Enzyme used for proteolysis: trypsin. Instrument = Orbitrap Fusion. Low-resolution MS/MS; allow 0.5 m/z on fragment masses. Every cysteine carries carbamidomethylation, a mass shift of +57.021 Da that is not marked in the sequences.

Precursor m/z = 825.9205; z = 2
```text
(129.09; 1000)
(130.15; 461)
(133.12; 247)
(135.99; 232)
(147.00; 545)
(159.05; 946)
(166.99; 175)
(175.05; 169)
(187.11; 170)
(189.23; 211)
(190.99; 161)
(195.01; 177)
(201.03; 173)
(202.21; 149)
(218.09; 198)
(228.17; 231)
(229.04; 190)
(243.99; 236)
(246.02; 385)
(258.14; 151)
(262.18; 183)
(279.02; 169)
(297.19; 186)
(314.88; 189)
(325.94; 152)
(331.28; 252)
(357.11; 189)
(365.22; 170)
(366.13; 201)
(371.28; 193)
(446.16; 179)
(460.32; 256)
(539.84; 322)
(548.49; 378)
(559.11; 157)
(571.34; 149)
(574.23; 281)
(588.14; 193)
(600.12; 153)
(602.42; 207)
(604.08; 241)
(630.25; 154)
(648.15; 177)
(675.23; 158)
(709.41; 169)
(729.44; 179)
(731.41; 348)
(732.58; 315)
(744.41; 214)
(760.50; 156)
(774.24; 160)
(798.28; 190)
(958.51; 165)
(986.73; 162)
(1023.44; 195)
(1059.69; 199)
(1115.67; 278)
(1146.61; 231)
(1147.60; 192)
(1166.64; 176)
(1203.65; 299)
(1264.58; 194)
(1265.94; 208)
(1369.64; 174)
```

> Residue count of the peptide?
15 residues in total.

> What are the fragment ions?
{"129.09": "y1-H2O", "159.05": "imm(W)", "147.00": "y1 or a2", "1203.65": "y11", "574.23": "b6-H2O", "460.32": "y4", "331.28": "y3", "243.99": "b3-H2O", "1146.61": "y10", "602.42": "y11++", "1059.69": "y9", "218.09": "y2", "1147.60": "y10 isotope", "262.18": "b3", "201.03": "y2-NH3", "175.05": "b2", "958.51": "y8", "675.23": "b7-H2O", "571.34": "y5-NH3"}

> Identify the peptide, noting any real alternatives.
* SSSWGSTEQLKEIAK, probability 0.99

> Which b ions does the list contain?
b2 and b3.

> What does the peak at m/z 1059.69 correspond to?
m/z 1059.69 is y9: the last 9 residues (TEQLKEIAK), charge 1+.

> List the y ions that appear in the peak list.
y2, y3, y4, y8, y9, y10 and y11.

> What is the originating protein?
Family with sequence similarity 117, member B (Fam117b, F1M8D5), residues 266 to 280.